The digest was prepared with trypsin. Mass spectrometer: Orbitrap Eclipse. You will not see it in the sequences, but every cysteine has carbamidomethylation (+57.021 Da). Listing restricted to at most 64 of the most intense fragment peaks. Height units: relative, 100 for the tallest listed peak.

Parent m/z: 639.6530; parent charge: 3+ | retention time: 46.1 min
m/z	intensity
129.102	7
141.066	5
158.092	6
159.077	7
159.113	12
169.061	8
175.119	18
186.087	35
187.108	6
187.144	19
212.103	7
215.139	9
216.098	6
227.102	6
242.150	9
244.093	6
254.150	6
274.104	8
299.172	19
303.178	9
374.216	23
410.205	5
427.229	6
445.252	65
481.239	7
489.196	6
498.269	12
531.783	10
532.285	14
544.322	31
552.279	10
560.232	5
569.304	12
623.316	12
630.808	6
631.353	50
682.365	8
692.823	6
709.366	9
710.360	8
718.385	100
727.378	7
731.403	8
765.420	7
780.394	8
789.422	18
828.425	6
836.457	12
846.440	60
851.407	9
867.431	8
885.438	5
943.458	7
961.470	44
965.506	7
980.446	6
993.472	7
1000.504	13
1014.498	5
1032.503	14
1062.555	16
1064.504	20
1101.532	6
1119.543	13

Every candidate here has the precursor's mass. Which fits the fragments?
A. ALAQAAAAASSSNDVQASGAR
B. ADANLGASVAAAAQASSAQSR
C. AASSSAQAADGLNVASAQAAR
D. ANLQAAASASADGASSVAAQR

Choice D, ANLQAAASASADGASSVAAQR. A count of matched b and y ions gives 3 for A, 1 for B, 2 for C and 20 for D.

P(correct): 99%
Explained peaks: 141.066 int AS-18, 158.092 a2, 159.077 int AS, 159.113 int SV-28, 169.061 b2-17, 175.119 y1, 186.087 b2, 187.108 int SV, 216.098 int GAS, 242.150 int LQ, 244.093 int ADG, 274.104 int SAD, 299.172 b3, 303.178 y2, 374.216 y3, 410.205 b4-17, 427.229 b4, 445.252 y4, 481.239 y10(2+), 498.269 b5, 544.322 y5, 552.279 b6-17, 569.304 b6, 623.316 b7-17, 631.353 y6, 709.366 b8-18, 718.385 y7, 727.378 b8, 780.394 b9-18, 789.422 y8, 828.425 y9-18, 846.440 y9, 867.431 b10-18, 885.438 b10, 943.458 y10-18, 961.470 y10, 1014.498 y11-18, 1032.503 y11, 1101.532 y12-18, 1119.543 y12